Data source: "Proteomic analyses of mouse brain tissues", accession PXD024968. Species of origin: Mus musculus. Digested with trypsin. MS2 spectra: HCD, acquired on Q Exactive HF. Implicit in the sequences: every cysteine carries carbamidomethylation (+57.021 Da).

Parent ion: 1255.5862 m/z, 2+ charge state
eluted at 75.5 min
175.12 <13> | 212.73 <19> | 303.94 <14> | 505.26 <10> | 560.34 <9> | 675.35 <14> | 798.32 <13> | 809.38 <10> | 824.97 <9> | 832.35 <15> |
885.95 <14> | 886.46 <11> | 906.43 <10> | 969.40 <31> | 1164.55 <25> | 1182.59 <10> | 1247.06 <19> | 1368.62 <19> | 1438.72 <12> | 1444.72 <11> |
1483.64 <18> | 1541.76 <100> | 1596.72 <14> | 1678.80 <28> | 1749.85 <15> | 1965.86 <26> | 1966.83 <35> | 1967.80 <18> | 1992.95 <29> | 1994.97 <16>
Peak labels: 175.12 y1 +R, 1444.72 y11, 1541.76 y12 +P, 1678.80 y13 +H, 1749.85 y14 +A, 832.35 b8, 969.40 b9 +H, 1247.06 precursor-NH3^2
Likeliest peptide: CSAEEALAHPFFQEYVVEEVR [90%]
Modifications: only the fixed ones | Monoisotopic mass: 2509.1584 Da | Precursor mass error: -0.2 ppm | Matched intensity: 40% | Bonds covered: 5 of 20 | Protein match: Phosphorylase b kinase gamma catalytic chain, skeletal muscle/heart isoform (Phkg1, P07934) | Residues: 277-297 | Observed mass: 2509.158 Da | Residues whose order the peaks leave open: C1-L7, F11-V20